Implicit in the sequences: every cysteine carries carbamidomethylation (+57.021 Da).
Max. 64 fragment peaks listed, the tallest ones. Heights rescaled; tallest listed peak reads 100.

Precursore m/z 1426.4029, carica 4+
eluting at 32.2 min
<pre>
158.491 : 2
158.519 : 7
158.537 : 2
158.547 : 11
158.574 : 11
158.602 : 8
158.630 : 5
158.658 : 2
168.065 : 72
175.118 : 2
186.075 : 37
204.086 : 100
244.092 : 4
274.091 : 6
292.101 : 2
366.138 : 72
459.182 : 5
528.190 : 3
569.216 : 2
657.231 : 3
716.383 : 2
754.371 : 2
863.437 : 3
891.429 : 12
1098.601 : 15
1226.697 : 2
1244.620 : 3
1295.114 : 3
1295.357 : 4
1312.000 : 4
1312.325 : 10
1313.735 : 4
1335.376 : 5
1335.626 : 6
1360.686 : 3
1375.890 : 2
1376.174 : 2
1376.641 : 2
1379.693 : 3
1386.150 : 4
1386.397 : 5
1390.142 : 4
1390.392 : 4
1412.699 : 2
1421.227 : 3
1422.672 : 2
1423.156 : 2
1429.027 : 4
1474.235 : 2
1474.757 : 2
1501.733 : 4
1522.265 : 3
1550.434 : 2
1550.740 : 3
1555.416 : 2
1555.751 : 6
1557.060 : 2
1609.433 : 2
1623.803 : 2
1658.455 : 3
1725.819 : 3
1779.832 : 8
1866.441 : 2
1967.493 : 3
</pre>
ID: DQNTPVVHPPPTPGSCGHGGVVNISKPSVVQLNWR with an N-glycan of about 1972 Da, composition not settled
ID confidence: 0.90
Annotation: 168.065 = HexNAc-2H2O oxonium; 175.118 = y1; 186.075 = HexNAc-H2O oxonium; 204.086 = HexNAc oxonium; 244.092 = b2; 366.138 = HexHexNAc oxonium; 459.182 = b4; 528.190 = Hex2HexNAc oxonium; 716.383 = y5; 754.371 = b7; 863.437 = a8; 891.429 = b8; 1098.601 = y9; 1226.697 = y10; 1312.000 = Y1^3+; 1312.325 = Y1^3+ isotope; 1313.735 = y11; 1360.686 = Y1+Fuc^3+; 1379.693 = Y2^3+; 1967.493 = Y1^2+

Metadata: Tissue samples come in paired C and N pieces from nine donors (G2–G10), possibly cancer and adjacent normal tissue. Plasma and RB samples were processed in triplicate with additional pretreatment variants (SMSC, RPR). Protein cleavage by trypsin. Dissociation method: HCD.